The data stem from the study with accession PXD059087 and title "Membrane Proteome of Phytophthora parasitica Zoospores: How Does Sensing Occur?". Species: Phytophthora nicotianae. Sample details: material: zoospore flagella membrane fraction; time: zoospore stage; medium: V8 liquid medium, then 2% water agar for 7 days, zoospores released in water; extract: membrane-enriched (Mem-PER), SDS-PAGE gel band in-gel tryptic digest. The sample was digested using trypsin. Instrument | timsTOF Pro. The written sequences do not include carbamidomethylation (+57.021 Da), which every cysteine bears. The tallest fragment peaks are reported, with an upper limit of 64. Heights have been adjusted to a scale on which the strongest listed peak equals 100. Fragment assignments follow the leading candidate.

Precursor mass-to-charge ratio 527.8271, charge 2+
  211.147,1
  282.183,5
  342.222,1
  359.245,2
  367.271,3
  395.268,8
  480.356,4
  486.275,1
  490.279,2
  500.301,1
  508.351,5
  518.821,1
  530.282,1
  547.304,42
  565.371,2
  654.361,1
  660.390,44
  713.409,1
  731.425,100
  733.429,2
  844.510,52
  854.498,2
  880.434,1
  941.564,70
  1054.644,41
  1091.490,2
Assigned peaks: 359.25 y3 +ALR, 490.28 y4 +M, 547.30 y5 +G, 660.39 y6 +I, 731.43 y7 +A, 844.51 y8 +I, 941.56 y9 +P, 211.15 b2 +LP, 395.27 b4 +IA, 508.35 b5 +I, 565.37 b6 +G, 530.28 y5-NH3, 367.27 a4, 480.36 a5, 518.82 precursor-H2O++, 1054.64 precursor, 282.18 internal-PIA
Ranking:
- LPIAIGMALR 0.99
Precursor mass error: +2.6 ppm
Matched intensity: 97%
Observed mass: 1053.640 Da
Residues whose order the peaks leave open: A8-R10